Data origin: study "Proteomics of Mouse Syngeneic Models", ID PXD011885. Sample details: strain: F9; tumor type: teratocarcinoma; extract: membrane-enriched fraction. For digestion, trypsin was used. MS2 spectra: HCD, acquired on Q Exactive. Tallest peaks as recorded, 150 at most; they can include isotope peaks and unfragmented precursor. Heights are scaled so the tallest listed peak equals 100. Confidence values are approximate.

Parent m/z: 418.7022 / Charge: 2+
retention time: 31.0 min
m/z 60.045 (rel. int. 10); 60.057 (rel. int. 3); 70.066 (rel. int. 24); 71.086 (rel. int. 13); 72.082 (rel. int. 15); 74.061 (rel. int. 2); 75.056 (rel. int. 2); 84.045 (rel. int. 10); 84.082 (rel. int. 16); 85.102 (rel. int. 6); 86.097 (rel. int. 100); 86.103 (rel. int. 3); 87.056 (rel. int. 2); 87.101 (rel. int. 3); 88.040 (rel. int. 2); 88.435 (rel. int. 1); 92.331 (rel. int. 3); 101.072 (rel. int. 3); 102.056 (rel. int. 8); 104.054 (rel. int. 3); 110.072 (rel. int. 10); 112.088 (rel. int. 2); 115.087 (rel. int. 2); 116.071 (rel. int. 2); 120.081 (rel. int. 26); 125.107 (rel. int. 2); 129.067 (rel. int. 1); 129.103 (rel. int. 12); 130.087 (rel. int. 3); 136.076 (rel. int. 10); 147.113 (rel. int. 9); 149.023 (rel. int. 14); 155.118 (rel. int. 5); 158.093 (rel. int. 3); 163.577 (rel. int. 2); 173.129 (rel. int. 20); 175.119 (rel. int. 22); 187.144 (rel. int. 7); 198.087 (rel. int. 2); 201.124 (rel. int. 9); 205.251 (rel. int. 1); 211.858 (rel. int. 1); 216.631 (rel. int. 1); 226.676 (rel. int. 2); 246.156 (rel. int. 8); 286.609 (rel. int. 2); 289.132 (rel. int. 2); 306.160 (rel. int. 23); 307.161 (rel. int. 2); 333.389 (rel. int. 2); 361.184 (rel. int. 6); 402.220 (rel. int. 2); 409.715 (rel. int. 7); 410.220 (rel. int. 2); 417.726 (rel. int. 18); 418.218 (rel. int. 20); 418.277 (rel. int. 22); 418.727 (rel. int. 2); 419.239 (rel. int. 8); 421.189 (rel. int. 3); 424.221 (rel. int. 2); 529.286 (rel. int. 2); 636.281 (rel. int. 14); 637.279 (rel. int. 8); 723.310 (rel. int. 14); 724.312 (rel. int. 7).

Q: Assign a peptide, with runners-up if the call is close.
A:
  LSSQDMR (95%)

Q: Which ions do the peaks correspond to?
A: S immonium 60.045, Q-NH3 immonium 84.045, L/I immonium 86.097, L/I immonium+i 87.101, D immonium 88.040, Q immonium 101.072, M immonium 104.054, R-NH3 immonium 112.088, y(1)-NH3 158.093, a(2) 173.129, y(1) 175.119, b(2) 201.124, y(2)-NH3 289.132, y(2) 306.160, y(2)+i 307.161, y(3) 421.189, y(5) 636.281, y(5)+i 637.279, y(6) 723.310, y(6)+i 724.312

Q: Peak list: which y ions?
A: y1, y2, y3, y5 and y6.

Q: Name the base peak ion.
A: You are looking at L/I immonium at m/z 86.097, which corresponds to the immonium ion of leucine or isoleucine.